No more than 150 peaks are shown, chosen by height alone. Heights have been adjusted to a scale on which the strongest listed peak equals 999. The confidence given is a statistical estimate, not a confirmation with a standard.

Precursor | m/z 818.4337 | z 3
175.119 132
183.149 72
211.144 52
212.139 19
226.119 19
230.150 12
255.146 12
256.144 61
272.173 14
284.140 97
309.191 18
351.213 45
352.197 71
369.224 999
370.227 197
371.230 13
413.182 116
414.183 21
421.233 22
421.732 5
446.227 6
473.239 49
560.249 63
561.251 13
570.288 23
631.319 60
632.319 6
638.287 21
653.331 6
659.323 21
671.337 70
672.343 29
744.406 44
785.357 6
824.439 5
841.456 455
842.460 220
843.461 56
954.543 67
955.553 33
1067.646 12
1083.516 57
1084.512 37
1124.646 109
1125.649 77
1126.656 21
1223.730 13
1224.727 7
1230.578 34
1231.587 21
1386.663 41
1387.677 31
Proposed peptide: TKESPGAPWEFVGLLPLFDPPR
ID confidence: 99%
Alternative assignments: none close
PTMs: none; Calculated monoisotopic mass: 2452.2791 Da; Error: +0.1 ppm
Explained peaks: y1 175.119, internal LP-28 183.149, internal LP 211.144, b2-18 212.139, internal PGA 226.119, b2 230.150, y2-17 255.146, internal PW-28 256.144, y2 272.173, internal PW 284.140, y3-18 351.213, y3-17 352.197, y3 369.224, y3 13C 370.227, y3 13C2 371.230, internal PWE 413.182, internal PWE 13C 414.183, y7^2+ 421.233, y7^2+ 13C 421.732, b4 446.227, internal PLFD 473.239, internal PWEF 560.249, internal PWEF 13C 561.251, y5 631.319, y5 13C 632.319, b7-18 653.331, internal PWEFV 659.323, b7 671.337, b7 13C 672.343, y6 744.406, y7-17 824.439, y7 841.456, y7 13C 842.460, y7 13C2 843.461, y8 954.543, y8 13C 955.553, b10 1083.516, b10 13C 1084.512, y10 1124.646, y10 13C 1125.649, y10 13C2 1126.656, y11 1223.730, y11 13C 1224.727, b11 1230.578, b11 13C 1231.587, b13 1386.663, b13 13C 1387.677

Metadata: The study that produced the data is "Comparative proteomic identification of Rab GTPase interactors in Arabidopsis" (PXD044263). The analysed material came from Arabidopsis thaliana. Experimental condition: strain: Col-0; material: roots; treatment: naphthyl acetic acid; dose: 5 µM; time: 3 days after treatment (17 days growth); medium: 0.3x Murashige and Skoog, 1% sucrose, liquid; extract: anti-GFP co-immunoprecipitation of crosslinked microsomes. Protein digestion was performed with trypsin. Mass spectrometer used: Q Exactive.